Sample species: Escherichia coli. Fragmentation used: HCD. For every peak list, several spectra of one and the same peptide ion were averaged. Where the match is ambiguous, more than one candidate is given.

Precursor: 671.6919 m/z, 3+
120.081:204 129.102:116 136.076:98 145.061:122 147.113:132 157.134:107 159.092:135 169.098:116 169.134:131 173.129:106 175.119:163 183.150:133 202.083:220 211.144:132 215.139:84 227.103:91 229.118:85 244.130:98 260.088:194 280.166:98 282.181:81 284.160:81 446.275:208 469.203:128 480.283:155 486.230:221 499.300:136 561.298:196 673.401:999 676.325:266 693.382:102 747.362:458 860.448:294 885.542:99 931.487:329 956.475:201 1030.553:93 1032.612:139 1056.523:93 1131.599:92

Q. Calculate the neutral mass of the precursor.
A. The m/z less the proton mass (1.00728), all multiplied by 3, is 2012.054 Da.

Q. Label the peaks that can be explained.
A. 175.12 y1+, 202.08 b2+, 446.28 y4+, 469.20 b5-NH3+, 486.23 b5+, 561.30 y5+, 676.33 y6+, 747.36 y7+, 860.45 y8+, 931.49 y9+, 1030.55 y10+, 1131.60 y11+

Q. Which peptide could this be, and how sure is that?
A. SNANVPVTVTVALADDLTGR, probability 99%

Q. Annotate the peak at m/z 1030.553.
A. The ion at m/z 1030.553 is y10+, corresponding to the last 10 residues (VALADDLTGR), charge 1+.

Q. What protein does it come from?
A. Putative lipoprotein AcfD homolog (yghJ, P0CK95), residues 1100 to 1119.

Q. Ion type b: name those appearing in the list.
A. b2 and b5.